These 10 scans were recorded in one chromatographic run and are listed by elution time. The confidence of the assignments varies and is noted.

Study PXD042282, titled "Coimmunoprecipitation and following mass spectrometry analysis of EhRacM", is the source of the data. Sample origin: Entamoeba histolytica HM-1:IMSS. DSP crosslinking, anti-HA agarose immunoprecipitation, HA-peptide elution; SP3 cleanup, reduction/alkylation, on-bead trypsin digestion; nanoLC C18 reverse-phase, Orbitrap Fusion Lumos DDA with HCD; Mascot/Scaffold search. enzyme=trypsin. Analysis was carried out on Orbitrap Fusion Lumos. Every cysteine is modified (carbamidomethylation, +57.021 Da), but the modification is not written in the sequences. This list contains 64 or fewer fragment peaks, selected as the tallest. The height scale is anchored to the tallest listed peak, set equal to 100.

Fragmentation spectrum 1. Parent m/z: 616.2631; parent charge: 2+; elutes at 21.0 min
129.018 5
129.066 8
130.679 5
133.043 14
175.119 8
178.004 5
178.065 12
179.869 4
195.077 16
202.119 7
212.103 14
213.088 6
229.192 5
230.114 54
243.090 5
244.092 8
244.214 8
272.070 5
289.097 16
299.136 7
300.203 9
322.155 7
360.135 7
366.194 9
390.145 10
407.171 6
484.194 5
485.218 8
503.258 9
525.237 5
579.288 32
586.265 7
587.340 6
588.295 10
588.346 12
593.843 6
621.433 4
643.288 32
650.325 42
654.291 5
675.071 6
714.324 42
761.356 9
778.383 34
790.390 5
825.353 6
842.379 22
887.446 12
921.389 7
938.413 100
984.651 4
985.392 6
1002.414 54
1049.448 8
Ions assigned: {"175.119": "y1", "322.155": "y2", "485.218": "y3", "586.265": "y4", "643.288": "y5", "714.324": "y6", "842.379": "y7", "1002.414": "y8", "230.114": "b2", "390.145": "b3", "579.288": "y5-64", "650.325": "y6-64", "778.383": "y7-64", "825.353": "y7-17", "938.413": "y8-64", "985.392": "y8-17", "212.103": "b2-18", "213.088": "b2-17", "202.119": "a2", "360.135": "int CQA", "133.043": "immonium C(cam)"}
Peptide call: TQCQAGTYM[+15.9949]R 99%
Molecular formula: C48H78N16O18S2
Precursor error: -0.4 ppm
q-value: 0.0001
Measured neutral mass: 1230.512 Da

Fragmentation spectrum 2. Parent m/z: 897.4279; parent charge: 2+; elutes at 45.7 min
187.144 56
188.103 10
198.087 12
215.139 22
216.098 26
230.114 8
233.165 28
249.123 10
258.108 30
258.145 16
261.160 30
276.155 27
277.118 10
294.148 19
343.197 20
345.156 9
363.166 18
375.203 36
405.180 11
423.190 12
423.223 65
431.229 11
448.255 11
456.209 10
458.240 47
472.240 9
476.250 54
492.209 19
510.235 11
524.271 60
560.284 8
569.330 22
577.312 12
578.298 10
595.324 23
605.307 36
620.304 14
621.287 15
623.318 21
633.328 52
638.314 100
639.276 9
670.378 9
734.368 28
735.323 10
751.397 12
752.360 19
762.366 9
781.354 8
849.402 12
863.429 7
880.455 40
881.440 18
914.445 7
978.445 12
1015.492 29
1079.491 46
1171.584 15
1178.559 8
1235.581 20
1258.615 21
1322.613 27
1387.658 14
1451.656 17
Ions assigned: {"294.148": "y2", "423.190": "y3", "633.328": "y5", "734.368": "y6", "849.402": "y7", "978.445": "y8", "1079.491": "y9", "1178.559": "y10", "1235.581": "y11", "1322.613": "y12", "1451.656": "y13", "215.139": "b2", "343.197": "b3", "472.240": "b4", "277.118": "y2-17", "405.180": "y3-18", "569.330": "y5-64", "670.378": "y6-64", "914.445": "y8-64", "1015.492": "y9-64", "1171.584": "y11-64", "1258.615": "y12-64", "1387.658": "y13-64", "781.354": "y14-18^2+", "187.144": "a2", "258.145": "int GVT"}
Peptide call: TLQESGVTEDTPIEM[+15.9949]K 99%
Molecular formula: C74H124N18O31S
Precursor error: +0.7 ppm
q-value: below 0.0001
Measured neutral mass: 1792.841 Da

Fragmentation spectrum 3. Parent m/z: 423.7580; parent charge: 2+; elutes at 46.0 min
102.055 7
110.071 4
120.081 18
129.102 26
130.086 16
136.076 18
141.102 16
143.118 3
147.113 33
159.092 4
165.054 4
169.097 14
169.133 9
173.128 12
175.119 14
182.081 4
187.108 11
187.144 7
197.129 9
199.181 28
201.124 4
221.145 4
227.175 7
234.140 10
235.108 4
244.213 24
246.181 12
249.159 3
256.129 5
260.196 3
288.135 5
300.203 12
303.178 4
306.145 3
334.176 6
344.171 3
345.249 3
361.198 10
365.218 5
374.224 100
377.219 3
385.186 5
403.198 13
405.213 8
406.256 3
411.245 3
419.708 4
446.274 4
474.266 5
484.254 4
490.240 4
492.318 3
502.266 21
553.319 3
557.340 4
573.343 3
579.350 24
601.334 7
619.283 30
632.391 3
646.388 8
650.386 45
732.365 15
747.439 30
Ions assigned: {"147.113": "y1", "246.181": "y2", "345.249": "y3", "492.318": "y4", "579.350": "y5", "650.386": "y6", "747.439": "y7", "374.224": "y7^2+", "197.129": "b2", "502.266": "b5", "601.334": "b6", "129.102": "y1-18", "130.086": "y1-17", "365.218": "y7-18^2+", "484.254": "b5-18", "169.133": "a2", "573.343": "a6", "141.102": "int PA-28", "169.097": "int PA", "235.108": "int SF", "256.129": "int PAS", "288.135": "int ASF-18", "306.145": "int ASF", "334.176": "int SFV", "403.198": "int PASF", "405.213": "int ASFV", "120.081": "immonium F"}
Peptide call: VPASFVVK 99%
Molecular formula: C41H67N9O10
Precursor error: +0.4 ppm
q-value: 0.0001
Measured neutral mass: 845.501 Da

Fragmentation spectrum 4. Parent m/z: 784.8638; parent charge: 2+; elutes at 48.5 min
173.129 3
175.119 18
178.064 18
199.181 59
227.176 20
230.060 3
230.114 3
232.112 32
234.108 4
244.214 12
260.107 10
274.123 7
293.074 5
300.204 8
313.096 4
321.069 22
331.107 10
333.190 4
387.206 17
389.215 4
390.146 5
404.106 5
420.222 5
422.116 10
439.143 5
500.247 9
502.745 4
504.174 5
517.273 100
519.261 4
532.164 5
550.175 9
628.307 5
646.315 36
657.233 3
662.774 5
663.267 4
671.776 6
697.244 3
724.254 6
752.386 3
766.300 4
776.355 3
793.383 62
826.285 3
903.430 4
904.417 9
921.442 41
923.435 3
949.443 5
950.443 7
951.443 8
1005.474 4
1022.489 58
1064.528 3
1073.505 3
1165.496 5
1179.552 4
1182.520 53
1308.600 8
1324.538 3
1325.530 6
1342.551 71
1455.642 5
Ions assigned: {"175.119": "y1", "333.190": "y3", "420.222": "y4", "517.273": "y5", "646.315": "y6", "793.383": "y7", "921.442": "y8", "1022.489": "y9", "1182.520": "y10", "1342.551": "y11", "671.776": "y11^2+", "1455.642": "y12", "227.176": "b2", "387.206": "b3", "500.247": "y5-17", "628.307": "y6-18", "903.430": "y8-18", "904.417": "y8-17", "502.745": "y9-18^2+", "1165.496": "y10-17", "1324.538": "y11-18", "1325.530": "y11-17", "662.774": "y11-18^2+", "663.267": "y11-17^2+", "199.181": "a2", "230.114": "int TQ", "274.123": "int IC", "293.074": "int CC-28", "321.069": "int CC", "390.146": "int CTQ", "404.106": "int CCT-18", "422.116": "int CCT", "550.175": "int CCTQ"}
Peptide call: IICCTQFEPSSAR 99%
Molecular formula: C65H105N19O22S2
Precursor error: +0.5 ppm
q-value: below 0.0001
Measured neutral mass: 1567.713 Da

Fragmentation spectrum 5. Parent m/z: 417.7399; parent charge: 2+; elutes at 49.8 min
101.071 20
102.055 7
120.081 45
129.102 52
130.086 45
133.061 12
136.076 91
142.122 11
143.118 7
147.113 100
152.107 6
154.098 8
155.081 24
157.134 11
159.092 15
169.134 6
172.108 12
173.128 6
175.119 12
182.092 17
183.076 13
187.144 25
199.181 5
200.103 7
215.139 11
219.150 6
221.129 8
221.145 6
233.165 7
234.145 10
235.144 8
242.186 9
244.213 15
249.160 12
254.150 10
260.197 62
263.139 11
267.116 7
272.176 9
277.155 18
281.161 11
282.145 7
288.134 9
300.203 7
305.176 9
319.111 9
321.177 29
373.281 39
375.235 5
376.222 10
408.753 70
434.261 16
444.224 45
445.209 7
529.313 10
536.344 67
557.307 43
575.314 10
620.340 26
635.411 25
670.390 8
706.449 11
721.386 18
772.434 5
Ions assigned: {"147.113": "y1", "234.145": "y2", "321.177": "y3", "434.261": "y4", "620.340": "y5", "721.386": "y6", "215.139": "b2", "129.102": "y1-18", "130.086": "y1-17", "187.144": "a2", "159.092": "immonium W"}
Peptide call: LTWISSK 99%
Molecular formula: C39H63N9O11
Precursor error: +0.7 ppm
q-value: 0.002
Measured neutral mass: 833.465 Da
Looks chimeric with: QAVYLLK/2 at m/z 417.76, with b2 200.103, y2 260.197, y3 373.281, y4 536.344, y5 635.411, y6 706.449

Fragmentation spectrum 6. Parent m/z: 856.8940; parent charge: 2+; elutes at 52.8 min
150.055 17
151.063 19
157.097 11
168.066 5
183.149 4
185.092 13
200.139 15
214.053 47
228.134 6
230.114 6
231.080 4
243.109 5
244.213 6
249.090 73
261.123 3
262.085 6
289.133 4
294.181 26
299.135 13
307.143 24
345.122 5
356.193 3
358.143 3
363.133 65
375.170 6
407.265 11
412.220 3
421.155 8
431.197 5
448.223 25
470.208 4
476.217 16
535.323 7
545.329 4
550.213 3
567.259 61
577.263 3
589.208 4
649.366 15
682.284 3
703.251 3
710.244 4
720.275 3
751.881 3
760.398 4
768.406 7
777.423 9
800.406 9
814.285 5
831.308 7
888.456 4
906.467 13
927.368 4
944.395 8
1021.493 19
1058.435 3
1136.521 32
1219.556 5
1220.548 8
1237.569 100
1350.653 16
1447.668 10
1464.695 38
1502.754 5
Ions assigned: {"294.181": "y2", "407.265": "y3", "535.323": "y4", "649.366": "y5", "777.423": "y6", "906.467": "y7", "1021.493": "y8", "1136.521": "y9", "1237.569": "y10", "1350.653": "y11", "1464.695": "y12", "249.090": "b2", "363.133": "b3", "476.217": "b4", "577.263": "b5", "760.398": "y6-17", "888.456": "y7-18", "1219.556": "y10-18", "1220.548": "y10-17", "1447.668": "y12-17", "185.092": "b2-64", "231.080": "b2-18", "299.135": "b3-64", "345.122": "b3-18", "412.220": "b4-64", "448.223": "a4", "200.139": "int NI-28", "228.134": "int NI", "243.109": "int QN", "262.085": "int M[+15.9949]N", "356.193": "int NQI", "375.170": "int M[+15.9949]NI"}
Peptide call: TM[+15.9949]NITDDEQNQIFK 99%
Molecular formula: C71H113N19O28S
Precursor error: +0.7 ppm
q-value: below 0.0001
Measured neutral mass: 1711.773 Da

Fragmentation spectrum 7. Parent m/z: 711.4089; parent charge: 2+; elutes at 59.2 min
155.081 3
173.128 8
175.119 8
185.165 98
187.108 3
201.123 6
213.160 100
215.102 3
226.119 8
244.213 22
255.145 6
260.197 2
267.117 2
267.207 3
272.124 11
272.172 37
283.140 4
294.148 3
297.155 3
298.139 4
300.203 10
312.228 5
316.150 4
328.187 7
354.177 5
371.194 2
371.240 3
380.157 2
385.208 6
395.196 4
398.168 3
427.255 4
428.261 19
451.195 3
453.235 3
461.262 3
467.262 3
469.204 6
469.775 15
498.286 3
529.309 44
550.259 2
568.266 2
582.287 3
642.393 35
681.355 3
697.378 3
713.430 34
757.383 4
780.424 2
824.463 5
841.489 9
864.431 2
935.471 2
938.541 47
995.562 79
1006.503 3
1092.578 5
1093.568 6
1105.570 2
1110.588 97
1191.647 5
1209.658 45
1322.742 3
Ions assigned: {"175.119": "y1", "272.172": "y2", "371.240": "y3", "428.261": "y4", "529.309": "y5", "642.393": "y6", "713.430": "y7", "841.489": "y8", "938.541": "y9", "469.775": "y9^2+", "995.562": "y10", "498.286": "y10^2+", "1110.588": "y11", "1209.658": "y12", "1322.742": "y13", "213.160": "b2", "312.228": "b3", "427.255": "b4", "780.424": "b8", "255.145": "y2-17", "824.463": "y8-17", "461.262": "y9-17^2+", "1092.578": "y11-18", "1093.568": "y11-17", "1191.647": "y12-18", "185.165": "a2", "155.081": "int GP", "187.108": "int VD-28", "215.102": "int VD", "226.119": "int PQ", "272.124": "int VDG", "283.140": "int GPQ", "297.155": "int PQA", "328.187": "int LVD", "354.177": "int GPQA", "385.208": "int LVDG", "398.168": "int DGPQ"}
Peptide call: VLVDGPQAITGVPR 99%
Molecular formula: C63H108N18O19
Precursor error: -0.4 ppm
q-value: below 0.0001
Measured neutral mass: 1420.803 Da

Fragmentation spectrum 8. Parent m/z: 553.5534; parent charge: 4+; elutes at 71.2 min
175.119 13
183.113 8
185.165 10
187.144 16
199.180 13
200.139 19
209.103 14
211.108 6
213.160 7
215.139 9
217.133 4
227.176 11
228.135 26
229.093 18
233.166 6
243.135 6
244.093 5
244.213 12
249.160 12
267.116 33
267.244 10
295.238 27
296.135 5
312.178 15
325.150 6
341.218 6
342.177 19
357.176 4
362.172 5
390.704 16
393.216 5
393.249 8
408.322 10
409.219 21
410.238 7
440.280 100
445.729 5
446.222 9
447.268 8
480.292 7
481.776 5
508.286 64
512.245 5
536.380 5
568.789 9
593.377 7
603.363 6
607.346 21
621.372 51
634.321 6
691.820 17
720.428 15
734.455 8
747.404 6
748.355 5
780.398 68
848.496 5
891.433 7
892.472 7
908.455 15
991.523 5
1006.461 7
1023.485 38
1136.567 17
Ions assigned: {"175.119": "y1", "312.178": "y2", "342.177": "y5^2+", "780.398": "y6", "390.704": "y6^2+", "908.455": "y7", "1023.485": "y8", "512.245": "y8^2+", "1136.567": "y9", "568.789": "y9^2+", "209.103": "b2", "296.135": "b3", "409.219": "b4", "508.286": "b5", "621.372": "b6", "734.455": "b7", "848.496": "b8", "481.776": "b9^2+", "891.433": "y7-17", "445.729": "y7-18^2+", "446.222": "y7-17^2+", "1006.461": "y8-17", "603.363": "b6-18", "480.292": "a5", "593.377": "a6", "185.165": "int LV-28", "199.180": "int LI-28", "200.139": "int IN-28", "213.160": "int LV", "215.139": "int EL-28", "227.176": "int LI", "228.135": "int IN", "229.093": "int NN", "243.135": "int EL", "244.093": "int DQ", "341.218": "int LIN", "357.176": "int IDQ"}
Peptide call: HASLVLINNLIDQPELEHR 99%
Molecular formula: C97H159N29O30
Precursor error: +1.7 ppm
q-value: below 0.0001
Measured neutral mass: 2210.184 Da

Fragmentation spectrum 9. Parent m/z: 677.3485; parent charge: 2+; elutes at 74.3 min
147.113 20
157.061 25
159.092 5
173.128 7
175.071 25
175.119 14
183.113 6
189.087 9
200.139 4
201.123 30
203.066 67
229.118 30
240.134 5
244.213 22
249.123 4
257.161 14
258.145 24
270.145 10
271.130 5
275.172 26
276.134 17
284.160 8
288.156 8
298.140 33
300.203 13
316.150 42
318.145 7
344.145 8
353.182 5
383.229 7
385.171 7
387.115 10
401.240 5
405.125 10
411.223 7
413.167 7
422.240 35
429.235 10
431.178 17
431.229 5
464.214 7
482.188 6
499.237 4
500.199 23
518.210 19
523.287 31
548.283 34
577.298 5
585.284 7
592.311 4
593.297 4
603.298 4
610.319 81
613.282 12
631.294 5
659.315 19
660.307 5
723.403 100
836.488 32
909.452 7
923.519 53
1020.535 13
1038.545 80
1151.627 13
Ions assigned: {"147.113": "y1", "275.172": "y2", "422.240": "y3", "523.287": "y4", "610.319": "y5", "723.403": "y6", "836.488": "y7", "923.519": "y8", "1038.545": "y9", "1151.627": "y10", "203.066": "b2", "316.150": "b3", "431.178": "b4", "518.210": "b5", "631.294": "b6", "257.161": "y2-18", "258.145": "y2-17", "592.311": "y5-18", "593.297": "y5-17", "1020.535": "y9-18", "298.140": "b3-18", "413.167": "b4-18", "500.199": "b5-18", "613.282": "b6-18", "175.071": "a2", "288.156": "a3", "603.298": "a6", "173.128": "int SI-28", "183.113": "int SI-18", "189.087": "int ST", "201.123": "int SI", "229.118": "int DI", "249.123": "int TF", "276.134": "int FQ", "344.145": "int DID", "401.240": "int SIIS", "429.235": "int IDSI", "464.214": "int STFQ"}
Peptide call: SDIDSIISTFQK 99%
Molecular formula: C59H96N14O22
Precursor error: +0.1 ppm
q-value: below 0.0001
Measured neutral mass: 1352.682 Da

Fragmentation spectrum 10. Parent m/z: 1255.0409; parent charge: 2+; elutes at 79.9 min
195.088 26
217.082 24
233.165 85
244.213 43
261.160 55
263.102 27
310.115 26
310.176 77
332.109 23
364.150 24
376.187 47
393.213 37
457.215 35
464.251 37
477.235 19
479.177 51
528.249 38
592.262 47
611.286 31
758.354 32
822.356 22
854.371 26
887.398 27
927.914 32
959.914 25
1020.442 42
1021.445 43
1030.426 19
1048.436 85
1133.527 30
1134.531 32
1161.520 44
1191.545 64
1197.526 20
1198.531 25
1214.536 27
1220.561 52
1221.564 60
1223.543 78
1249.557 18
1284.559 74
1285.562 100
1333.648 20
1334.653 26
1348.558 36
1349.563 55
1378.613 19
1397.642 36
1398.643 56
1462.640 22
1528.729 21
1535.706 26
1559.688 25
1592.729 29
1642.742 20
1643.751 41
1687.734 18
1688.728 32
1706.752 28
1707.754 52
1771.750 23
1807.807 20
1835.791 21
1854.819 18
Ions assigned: {"1048.436": "b9", "1707.754": "b15", "854.371": "b15^2+", "1706.752": "y14-17", "1030.426": "b9-18"}
Peptide call: [-17.0265]-QSKCQNGYVSIEGICHNCSER 60%
Measured neutral mass: 2508.067 Da